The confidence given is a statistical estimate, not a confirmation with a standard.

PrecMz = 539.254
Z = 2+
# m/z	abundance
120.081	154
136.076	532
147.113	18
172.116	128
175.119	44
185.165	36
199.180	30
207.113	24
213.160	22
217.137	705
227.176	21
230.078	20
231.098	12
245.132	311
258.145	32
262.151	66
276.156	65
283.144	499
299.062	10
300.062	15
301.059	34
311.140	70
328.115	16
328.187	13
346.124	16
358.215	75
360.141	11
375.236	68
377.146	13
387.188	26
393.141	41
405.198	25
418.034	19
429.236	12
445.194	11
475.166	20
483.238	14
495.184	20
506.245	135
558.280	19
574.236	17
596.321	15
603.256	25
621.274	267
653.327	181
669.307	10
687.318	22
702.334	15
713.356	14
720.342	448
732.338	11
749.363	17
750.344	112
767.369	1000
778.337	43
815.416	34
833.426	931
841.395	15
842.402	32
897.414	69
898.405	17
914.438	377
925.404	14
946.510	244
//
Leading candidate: YFNDYISR - very likely; YFNDYLSR - long shot
Explained intensity: 45%
Backbone bonds with an ion: 6 of 7
Annotation (best match):
120.081,imm(F)
136.076,imm(Y)
175.119,y1
230.078,int ND
262.151,y2
283.144,a2
311.140,b2
375.236,y3
377.146,int FND
393.141,int NDY
653.327,y5
749.363,y6-18
750.344,y6-17
767.369,y6
897.414,y7-17
914.438,y7

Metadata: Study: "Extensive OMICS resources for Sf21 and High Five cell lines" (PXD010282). Species listed for the study: Spodoptera frugiperda and Trichoplusia ni. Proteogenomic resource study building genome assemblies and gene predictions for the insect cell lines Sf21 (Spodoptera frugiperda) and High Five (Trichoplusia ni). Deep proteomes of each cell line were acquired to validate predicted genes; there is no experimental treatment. Experimental condition: strain: High Five; material: cells; extract: tryptic peptides, high pH reversed-phase prefractionated; method: MaxQuant Andromeda peak list, HCD FTMS. Cleavage enzyme: trypsin. Processing: isotope clusters collapsed and converted to charge 1; other peaks left as measured.